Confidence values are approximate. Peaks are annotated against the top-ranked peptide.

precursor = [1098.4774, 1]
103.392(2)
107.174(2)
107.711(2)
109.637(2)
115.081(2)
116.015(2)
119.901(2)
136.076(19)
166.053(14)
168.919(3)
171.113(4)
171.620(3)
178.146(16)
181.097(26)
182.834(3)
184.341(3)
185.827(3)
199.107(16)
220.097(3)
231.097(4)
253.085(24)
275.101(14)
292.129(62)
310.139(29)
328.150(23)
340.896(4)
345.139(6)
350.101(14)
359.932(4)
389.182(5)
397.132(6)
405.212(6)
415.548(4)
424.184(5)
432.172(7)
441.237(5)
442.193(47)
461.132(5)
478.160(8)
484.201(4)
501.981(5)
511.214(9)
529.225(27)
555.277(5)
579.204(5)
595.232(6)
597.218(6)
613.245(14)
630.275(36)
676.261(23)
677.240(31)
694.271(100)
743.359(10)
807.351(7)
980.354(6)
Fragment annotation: Y immonium = 136.076, y1+ = 166.053, internal PT-CO = 171.113, internal PT-H2O = 181.097, internal PT = 199.107, internal TE = 231.097, y2+ = 253.085, b2+ = 292.129, internal PTE-H2O = 310.139, internal PTE = 328.150, internal TEN = 345.139, b3+ = 405.212, y4-CH4SO+ = 432.172, internal IPTE = 441.237, internal PTEN = 442.193, y4-H2O+ = 478.160, internal PTENS = 529.225, y5-H2O+ = 579.204, y5+ = 597.218, y6-CH4SO+ = 630.275, y6-H2O+ = 676.261, y6-NH3+ = 677.240, y6+ = 694.271, y7-CH4SO+ = 743.359, y7+ = 807.351
Suggested sequence: YQIPTENSM(ox)
Confidence: 0.99
PTMs: oxidation on M9
Molecular formula: C46H71N11O18S
Intensity explained: 78%
Bonds covered: 5 of 8
Source protein: Desmoglein-2 (DSG2, Q14126)
Location: 1061-1069
Organism: Homo sapiens
Measured neutral mass: 1097.470 Da
Residues whose order the peaks leave open: Y1-Q2, T5-N7

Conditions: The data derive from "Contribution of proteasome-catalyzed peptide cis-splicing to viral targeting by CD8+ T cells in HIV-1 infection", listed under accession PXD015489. The material is from Homo sapiens. Cells lysed, HLA-I complexes immunoprecipitated with W6/32, peptides acid-eluted, RP-HPLC fractionated (odd/even pools without beta2-microglobulin), label-free LC-MS/MS on Orbitrap Fusion Lumos with de novo sequencing. The sample: strain: CD4.221 HLA-C*03:03 transfectant; material: B cell line cells; treatment: HIV-1 NL4-3 infection; extract: HLA class I-bound peptides (W6/32 immunoprecipitation). Peptides analyzed as is, no protease digest. Acquisition was done on Orbitrap Fusion Lumos.